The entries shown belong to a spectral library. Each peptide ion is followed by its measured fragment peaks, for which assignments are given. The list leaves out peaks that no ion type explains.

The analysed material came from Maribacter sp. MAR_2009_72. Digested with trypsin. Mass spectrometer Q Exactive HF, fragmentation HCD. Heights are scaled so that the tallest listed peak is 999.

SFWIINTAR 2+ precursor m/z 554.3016
86.097 999 immonium L/I
87.056 44 immonium N
120.081 139 immonium F
158.093 15 y1-NH3
159.092 851 immonium W
175.118 86 y1
199.180 566 int(II-CO)
200.139 15 int(IN-CO)
207.113 610 a2
227.176 144 int(II)
228.136 23 int(IN)
235.108 135 b2
246.156 20 y2
272.176 223 int(WI-CO)
300.171 65 int(WI)
347.205 41 y3
421.187 157 b3
428.736 68 y7-NH3 2+
444.221 30 y4-NH3
461.248 209 y4
534.270 16 b4
557.304 24 y5-NH3
574.331 699 y5
687.414 509 y6
856.467 16 y7-NH3
862.441 25 b7
873.494 343 y7
How sure: 0.99

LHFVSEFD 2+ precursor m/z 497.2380
72.081 240 immonium V
84.045 69 immonium E-H2O
86.097 357 immonium L/I
88.040 97 immonium D
102.056 46 immonium E
110.072 92 immonium H
116.034 58 y1-H2O
120.081 999 immonium F
134.045 288 y1
199.072 20 int(SE-H2O)
217.081 18 int(SE)
251.151 206 b2
281.114 133 y2
285.136 41 int(HF)
334.179 22 int(FVS)
398.219 211 b3
566.306 41 b5-H2O
584.320 24 b5
695.353 64 b6-H2O
713.363 76 b6
How sure: 0.95

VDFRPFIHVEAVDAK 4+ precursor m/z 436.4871
120.081 642 immonium F
129.102 884 y1-H2O
130.086 341 y1-NH3
147.113 622 y1
187.108 76 a2
200.140 159 y2-H2O
201.124 229 y2-NH3
215.103 145 b2
218.150 999 y2
286.140 263 int(AVD)
300.156 132 int(VEA)
333.177 103 y3
419.203 94 int(DFR)
432.241 53 y4
434.726 69 y8 2+
503.282 114 y5
506.772 187 b8 2+
510.284 128 y13 3+
548.293 58 int(FRPF)
548.623 125 y14 3+
548.959 140 y14 3+ isotope
549.293 242 y14 3+ 2nd isotope
556.302 53 b9 2+
614.310 66 y6-H2O
620.823 101 b10 2+
632.324 208 y6
656.344 254 b11 2+
731.390 229 y7
How sure: 0.99